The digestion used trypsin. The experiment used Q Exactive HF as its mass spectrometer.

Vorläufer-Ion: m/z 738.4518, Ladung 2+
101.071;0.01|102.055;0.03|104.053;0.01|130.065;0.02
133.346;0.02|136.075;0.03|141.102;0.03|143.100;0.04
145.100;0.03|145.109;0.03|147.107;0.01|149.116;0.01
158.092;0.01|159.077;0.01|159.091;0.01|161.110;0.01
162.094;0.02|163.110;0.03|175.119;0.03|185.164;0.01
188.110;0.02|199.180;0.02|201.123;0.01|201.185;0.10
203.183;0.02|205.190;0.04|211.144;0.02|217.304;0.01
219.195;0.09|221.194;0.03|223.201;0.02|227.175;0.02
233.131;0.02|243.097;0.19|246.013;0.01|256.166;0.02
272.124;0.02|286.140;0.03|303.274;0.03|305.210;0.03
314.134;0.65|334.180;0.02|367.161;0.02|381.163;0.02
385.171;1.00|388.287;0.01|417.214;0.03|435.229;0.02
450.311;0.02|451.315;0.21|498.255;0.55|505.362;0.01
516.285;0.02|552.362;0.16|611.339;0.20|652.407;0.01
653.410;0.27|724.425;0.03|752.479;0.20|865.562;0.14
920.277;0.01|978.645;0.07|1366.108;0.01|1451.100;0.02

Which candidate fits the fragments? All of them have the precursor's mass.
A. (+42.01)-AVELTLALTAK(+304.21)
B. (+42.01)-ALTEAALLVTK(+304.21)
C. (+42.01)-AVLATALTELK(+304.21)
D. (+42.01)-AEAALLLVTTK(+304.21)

Answer: D ((+42.01)-AEAALLLVTTK(+304.21)). Matched b and y ion counts: 1 for A, 2 for B, 1 for C and 12 for D.

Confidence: secure
What each peak is: 102.055 = imm E; 199.180 = int. LL-CO; 201.123 = int. VT; 227.175 = int. LL; 243.097 = b2; 256.166 = int. AAL; 272.124 = int. EAA; 286.140 = a3; 305.210 = intact tag; 314.134 = b3; 367.161 = b4-H2O; 385.171 = b4; 451.315 = y1; 498.255 = b5; 552.362 = y2; 611.339 = b6; 653.410 = y3; 724.425 = b7; 752.479 = y4; 865.562 = y5; 978.645 = y6